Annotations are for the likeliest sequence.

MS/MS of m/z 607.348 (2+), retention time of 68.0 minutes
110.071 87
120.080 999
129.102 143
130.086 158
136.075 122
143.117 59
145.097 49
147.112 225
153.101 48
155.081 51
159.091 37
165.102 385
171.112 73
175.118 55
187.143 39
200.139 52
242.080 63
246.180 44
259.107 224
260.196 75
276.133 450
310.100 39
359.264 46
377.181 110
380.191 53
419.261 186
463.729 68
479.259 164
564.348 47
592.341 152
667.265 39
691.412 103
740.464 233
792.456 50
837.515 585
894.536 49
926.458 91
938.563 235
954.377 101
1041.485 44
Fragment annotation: 120.080 imm F, 129.102 y1-H2O, 130.086 y1-NH3, 143.117 int AV-CO, 147.112 y1, 171.112 int AV, 246.180 y2, 259.107 b2-NH3, 276.133 b2, 359.264 y3, 377.181 b3, 380.191 int PPNA, 419.261 y8²⁺, 479.259 int PPNAV, 592.341 int PPNAVL, 740.464 y7, 837.515 y8, 938.563 y9
Top hit: FQTPPNAVLVK
Estimated confidence: very strong
Other possibilities: none found
PTMs: none; Elemental formula: C57H92N14O15; Share of listed intensity explained: 71%; Bond coverage: 6 of 10; Neutral mass: 1212.681 Da; Order not fixed by the main ion series: F1-Q2, P5-V8

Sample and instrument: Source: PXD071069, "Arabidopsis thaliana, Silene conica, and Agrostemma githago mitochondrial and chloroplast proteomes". Sample details: organism: Arabidopsis thaliana; strain: Col-0; material: purified chloroplasts from rosette leaves; time: about 9 weeks after sowing; medium: potting mix, short day (10 h light); extract: PreOmics iST lysis, S-trap tryptic digest. The peptides come from proteins digested with trypsin. Tandem mass spectra were obtained on Q Exactive HF by means of HCD fragmentation.